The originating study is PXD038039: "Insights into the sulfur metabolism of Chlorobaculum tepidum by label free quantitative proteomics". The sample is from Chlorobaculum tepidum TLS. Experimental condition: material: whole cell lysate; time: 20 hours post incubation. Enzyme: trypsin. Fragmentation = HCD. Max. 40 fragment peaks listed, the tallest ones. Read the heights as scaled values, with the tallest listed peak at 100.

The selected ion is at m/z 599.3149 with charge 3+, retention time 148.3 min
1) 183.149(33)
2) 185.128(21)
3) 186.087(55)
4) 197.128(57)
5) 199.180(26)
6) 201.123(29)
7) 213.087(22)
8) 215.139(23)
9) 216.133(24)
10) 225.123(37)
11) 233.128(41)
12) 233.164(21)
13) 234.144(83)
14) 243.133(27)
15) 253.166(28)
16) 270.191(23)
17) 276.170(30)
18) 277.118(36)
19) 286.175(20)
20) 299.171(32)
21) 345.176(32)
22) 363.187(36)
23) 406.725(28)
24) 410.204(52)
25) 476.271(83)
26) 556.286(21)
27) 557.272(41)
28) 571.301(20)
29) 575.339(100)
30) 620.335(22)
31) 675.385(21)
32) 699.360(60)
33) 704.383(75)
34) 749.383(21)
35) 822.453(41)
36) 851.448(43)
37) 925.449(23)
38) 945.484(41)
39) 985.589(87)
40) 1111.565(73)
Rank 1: [-18.0106]-ELGQFKPYFEVLESK
Match confidence: 0.55
Measured neutral mass: 1794.923 Da
Ions assigned:
y5: 575.339
y4: 476.271
y2: 234.144
y6: 704.383
y9: 1111.565
a2: 197.128
internal GQ: 186.087
b4: 410.204
y7: 851.448
b5: 557.272
b8: 945.484
b2: 225.123
y3: 363.187
internal FE: 277.118
internal LGQ: 299.171
y3-H2O: 345.176
internal FK: 276.170
internal LE: 243.133
y2-H2O: 216.133
internal LE-CO: 215.139
y10(2+): 620.335
y12-NH3(2+): 749.383
y9(2+): 556.286